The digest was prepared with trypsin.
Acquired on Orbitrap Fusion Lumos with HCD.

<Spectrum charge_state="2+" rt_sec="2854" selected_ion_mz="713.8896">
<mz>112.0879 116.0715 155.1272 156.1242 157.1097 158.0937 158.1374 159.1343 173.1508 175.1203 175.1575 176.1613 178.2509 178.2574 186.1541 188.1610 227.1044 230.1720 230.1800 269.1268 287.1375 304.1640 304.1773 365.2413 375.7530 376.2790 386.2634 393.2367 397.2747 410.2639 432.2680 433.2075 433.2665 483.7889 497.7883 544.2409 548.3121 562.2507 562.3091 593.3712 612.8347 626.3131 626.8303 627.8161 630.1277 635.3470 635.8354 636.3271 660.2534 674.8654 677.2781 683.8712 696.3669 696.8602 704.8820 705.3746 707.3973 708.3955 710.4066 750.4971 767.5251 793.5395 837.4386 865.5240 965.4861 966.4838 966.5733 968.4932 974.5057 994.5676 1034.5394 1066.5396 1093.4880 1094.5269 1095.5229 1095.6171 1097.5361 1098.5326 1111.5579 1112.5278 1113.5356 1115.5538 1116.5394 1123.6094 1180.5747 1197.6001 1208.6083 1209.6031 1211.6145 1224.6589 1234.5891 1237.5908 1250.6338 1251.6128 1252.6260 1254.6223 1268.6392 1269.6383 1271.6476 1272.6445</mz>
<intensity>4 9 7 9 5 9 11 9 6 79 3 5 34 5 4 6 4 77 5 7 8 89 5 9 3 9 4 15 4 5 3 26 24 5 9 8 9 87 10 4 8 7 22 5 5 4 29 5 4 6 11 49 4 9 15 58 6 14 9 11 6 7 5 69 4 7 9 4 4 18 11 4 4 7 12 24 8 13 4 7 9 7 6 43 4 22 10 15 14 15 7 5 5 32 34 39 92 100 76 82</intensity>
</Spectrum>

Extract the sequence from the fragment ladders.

The precursor at m/z 713.8896 with charge 2+ has a neutral mass of 1425.765 Da.

y ladder from the C-terminus, baseline water + proton = 19.018:
y1 175.1203: +156.1025 = R
y2 304.1640: +129.0437 = E
y3 433.2075: +129.0435 = E
y4 562.2507: +129.0432 = E
y5 677.2781: +115.0274 = D
y6 1034.5394: +357.2613 = K(+229.16)
Difference between MH+ and the last y ion: 392.23 = Y with the terminal +229.16

From the N-terminus, the b series, with one proton (1.007) as its origin:
b1 393.2367: +392.2294 = Y with the terminal +229.16
b2 750.4971: +357.2604 = K(+229.16)
b3 865.5240: +115.0269 = D
b4 994.5676: +129.0436 = E
b5 1123.6094: +129.0418 = E
MH+ less water exceeds the last b ion by 285.15, corresponding to possibly E + R, or V + W

[+229.1629]-YK[+229.1629]DEEER is the matched peptide, and its calculated mass is 1425.751 Da.

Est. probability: 99%
Fragment annotation: 112.0879 -> immonium R-NH3; 157.1097 -> y(1)-H2O; 158.0937 -> y(1)-NH3; 175.1203 -> y(1); 230.1720 -> tag ion; 287.1375 -> y(2)-NH3; 304.1640 -> y(2); 365.2413 -> a(1); 393.2367 -> b(1); 433.2075 -> y(3); 497.7883 -> b(4)²⁺; 544.2409 -> y(4)-H2O; 562.2507 -> y(4); 562.3091 -> b(5)²⁺; 626.8303 -> b(6)²⁺; 660.2534 -> y(5)-NH3; 677.2781 -> y(5); 704.8820 -> p-H2O²⁺; 705.3746 -> p-NH3²⁺; 750.4971 -> b(2); 865.5240 -> b(3); 966.5733 -> a(4); 994.5676 -> b(4); 1034.5394 -> y(6); 1095.6171 -> a(5); 1123.6094 -> b(5)